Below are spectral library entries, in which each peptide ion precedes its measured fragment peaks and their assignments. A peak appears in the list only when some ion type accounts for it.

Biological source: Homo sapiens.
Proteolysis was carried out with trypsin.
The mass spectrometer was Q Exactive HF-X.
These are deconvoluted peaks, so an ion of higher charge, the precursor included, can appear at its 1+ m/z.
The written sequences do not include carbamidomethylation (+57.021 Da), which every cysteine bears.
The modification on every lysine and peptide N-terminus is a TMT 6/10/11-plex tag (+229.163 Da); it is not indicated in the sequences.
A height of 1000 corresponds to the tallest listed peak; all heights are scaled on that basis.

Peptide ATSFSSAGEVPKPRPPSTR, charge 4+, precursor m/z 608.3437
[
120.081  194 immonium F
175.119  98 y1
230.171  1000 cleaved tag
273.213  90 a1
301.208  177 b1
471.278  46 b3-H2O
489.289  170 b3
557.305  58 y5
636.358  78 b4
705.379  64 b5-H2O
1247.746  98 y9-NH3
1264.771  143 y9
1363.841  162 y10
1620.941  74 y13
1707.974  79 y14
1795.006  50 y15
]
Conf.: near certain, 99%

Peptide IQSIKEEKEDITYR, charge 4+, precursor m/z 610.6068
[
101.071  45 immonium Q
102.055  24 immonium E
112.087  36 immonium R-NH3
136.076  127 immonium Y
158.093  67 y1-NH3
175.120  259 y1
230.171  1000 cleaved tag
315.260  81 a1
321.157  36 y2-NH3
338.183  21 y2
343.255  100 b1
439.232  27 y3
471.314  65 b2
552.315  168 y4
558.346  73 b3
667.342  27 y5
671.430  22 b4
1028.690  19 b5
1286.776  26 b7
1888.104  150 b10
]
Conf.: near certain, 99%